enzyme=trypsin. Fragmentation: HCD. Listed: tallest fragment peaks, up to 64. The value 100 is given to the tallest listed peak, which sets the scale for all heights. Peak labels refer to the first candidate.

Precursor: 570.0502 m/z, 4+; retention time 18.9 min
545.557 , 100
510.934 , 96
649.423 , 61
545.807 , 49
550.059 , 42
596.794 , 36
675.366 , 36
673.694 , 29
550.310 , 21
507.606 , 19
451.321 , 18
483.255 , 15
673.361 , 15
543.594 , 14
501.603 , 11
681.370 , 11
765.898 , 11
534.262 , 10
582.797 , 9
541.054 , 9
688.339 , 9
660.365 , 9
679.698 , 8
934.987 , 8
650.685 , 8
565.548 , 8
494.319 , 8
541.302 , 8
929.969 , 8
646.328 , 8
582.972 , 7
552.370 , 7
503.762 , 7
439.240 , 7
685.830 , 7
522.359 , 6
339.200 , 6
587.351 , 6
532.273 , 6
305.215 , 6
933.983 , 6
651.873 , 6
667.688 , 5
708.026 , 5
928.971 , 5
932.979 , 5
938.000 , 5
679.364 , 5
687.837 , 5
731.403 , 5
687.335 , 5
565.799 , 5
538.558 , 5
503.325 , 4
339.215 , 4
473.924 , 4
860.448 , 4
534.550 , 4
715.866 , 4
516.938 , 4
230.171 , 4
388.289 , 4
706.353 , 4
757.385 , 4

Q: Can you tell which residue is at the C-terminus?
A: K (lysine).

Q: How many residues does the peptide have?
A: Its length is 14 residues.

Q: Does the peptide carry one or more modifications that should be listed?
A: Yes, modified as follows: a TMTpro tag on the N-terminus, phosphorylation on T11 and a TMTpro tag on K14.

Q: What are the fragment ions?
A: 305.215 tag ion | 339.200 b3^2 | 439.240 b5^2 | 451.321 y1 | 483.255 b10^3 | 494.319 y6-H3PO4^2 | 503.762 b6^2 | 532.273 b7^2 | 543.594 b11^3 | 545.557 precursor-H3PO4^4 | 545.807 precursor-H3PO4^4 M+1 | 552.370 y2 | 565.548 precursor-H2O^4 | 565.799 precursor-NH3^4 | 587.351 y8-H3PO4^2 | 596.794 b8^2 | 646.328 b9^2 | 649.423 y3 | 651.873 y9-H3PO4^2 | 660.365 b3-NH3 | 715.866 b10-NH3^2 | 731.403 b4-NH3 | 765.898 b11-H3PO4^2 | 860.448 b5-NH3

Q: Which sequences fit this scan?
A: [TMTpro]-RSEAEEGEVRT[Phospho]PTK[TMTpro], 0.99

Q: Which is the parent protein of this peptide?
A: Band 4.1-like protein 1 (Epb41l1, Q9Z2H5), residues 465 to 478.